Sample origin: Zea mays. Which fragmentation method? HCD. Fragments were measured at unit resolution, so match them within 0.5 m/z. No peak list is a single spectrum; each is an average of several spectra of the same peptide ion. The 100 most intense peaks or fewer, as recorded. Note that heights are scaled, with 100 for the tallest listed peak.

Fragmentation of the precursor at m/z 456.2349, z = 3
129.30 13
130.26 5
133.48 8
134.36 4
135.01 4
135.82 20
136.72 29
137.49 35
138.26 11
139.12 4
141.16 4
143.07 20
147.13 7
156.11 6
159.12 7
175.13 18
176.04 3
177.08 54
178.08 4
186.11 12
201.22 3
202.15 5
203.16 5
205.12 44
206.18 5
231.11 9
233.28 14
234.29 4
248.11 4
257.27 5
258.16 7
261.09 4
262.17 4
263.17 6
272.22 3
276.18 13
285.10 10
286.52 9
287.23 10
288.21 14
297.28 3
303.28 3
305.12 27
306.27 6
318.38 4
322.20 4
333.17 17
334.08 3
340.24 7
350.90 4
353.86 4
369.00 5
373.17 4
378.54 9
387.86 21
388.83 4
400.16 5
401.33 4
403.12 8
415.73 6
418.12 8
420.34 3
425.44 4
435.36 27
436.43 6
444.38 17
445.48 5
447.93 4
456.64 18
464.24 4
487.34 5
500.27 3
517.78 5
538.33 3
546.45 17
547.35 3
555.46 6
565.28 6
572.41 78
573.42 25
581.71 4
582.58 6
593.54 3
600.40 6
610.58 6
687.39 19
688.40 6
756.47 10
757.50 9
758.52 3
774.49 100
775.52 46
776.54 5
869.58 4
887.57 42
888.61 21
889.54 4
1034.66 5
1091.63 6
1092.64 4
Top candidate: FGAGFISDHFLR
Confidence: 99%
Not ruled out: none
Mods: none
Cleavages seen: 10 of 11
Ions assigned: 774.49 (y6) | 572.41 (y4) | 177.08 (a2) | 775.52 (y6 isotope) | 205.12 (b2) | 887.57 (y7) | 435.36 (y3) | 573.42 (y4 isotope) | 888.61 (y7 isotope) | 387.86 (y6++) | 687.39 (y5) | 175.13 (y1) | 333.17 (b4) | 546.45 (y9++) | 444.38 (y7++) | 288.21 (y2) | 276.18 (b3) | 258.16 (b3-H2O) | 436.43 (y3 isotope) | 1091.63 (y9) | 688.40 (y5 isotope) | 517.78 (y8++) | 1034.66 (y8) | 1092.64 (y9 isotope)